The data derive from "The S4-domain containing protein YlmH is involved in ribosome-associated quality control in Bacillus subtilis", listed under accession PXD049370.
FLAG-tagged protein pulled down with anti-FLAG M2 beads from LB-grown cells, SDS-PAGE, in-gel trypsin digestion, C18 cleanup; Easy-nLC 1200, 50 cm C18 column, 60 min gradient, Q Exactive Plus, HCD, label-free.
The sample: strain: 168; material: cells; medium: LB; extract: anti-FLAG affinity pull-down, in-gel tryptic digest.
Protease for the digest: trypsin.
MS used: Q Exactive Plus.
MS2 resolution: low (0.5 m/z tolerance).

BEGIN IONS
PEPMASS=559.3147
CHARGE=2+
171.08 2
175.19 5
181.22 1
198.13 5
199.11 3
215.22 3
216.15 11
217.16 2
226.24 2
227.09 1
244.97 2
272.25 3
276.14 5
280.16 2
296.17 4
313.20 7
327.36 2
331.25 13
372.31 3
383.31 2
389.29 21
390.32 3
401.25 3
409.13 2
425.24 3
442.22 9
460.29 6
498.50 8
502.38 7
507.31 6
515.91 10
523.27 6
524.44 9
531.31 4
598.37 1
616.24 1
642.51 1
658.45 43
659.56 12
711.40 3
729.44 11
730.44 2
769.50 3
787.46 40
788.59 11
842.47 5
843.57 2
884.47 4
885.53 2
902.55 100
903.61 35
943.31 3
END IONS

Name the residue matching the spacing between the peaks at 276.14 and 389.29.
With a residue mass of 113.08, leucine or isoleucine (L/I) matches the gap of 113.15.

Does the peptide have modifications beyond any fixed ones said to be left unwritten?
None.

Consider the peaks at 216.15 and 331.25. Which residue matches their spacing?
Subtraction gives 115.10, which matches the residue mass of aspartate (D) (115.03).

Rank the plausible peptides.
  SKDEVGILTR - near certain

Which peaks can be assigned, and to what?
902.55	y8
658.45	y6
787.46	y7
903.61	y8 isotope
389.29	y3
331.25	b3
659.56	y6 isotope
729.44	b7
788.59	y7 isotope
216.15	b2
515.91	y9++
442.22	b4-H2O
502.38	y4
313.20	b3-H2O
460.29	b4
842.47	b8
276.14	y2
198.13	b2-H2O
175.19	y1
884.47	y8-H2O
531.31	a5
390.32	y3 isotope
711.40	b7-H2O
372.31	y3-NH3
769.50	y7-H2O
730.44	b7 isotope
843.57	b8 isotope
598.37	b6-H2O

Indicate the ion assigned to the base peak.
mz=902.55; ion=y8; description=the last 8 residues (DEVGILTR), charge 1+

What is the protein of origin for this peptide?
Methyl-accepting chemotaxis protein McpC (mcpC, P54576), residues 327 to 336.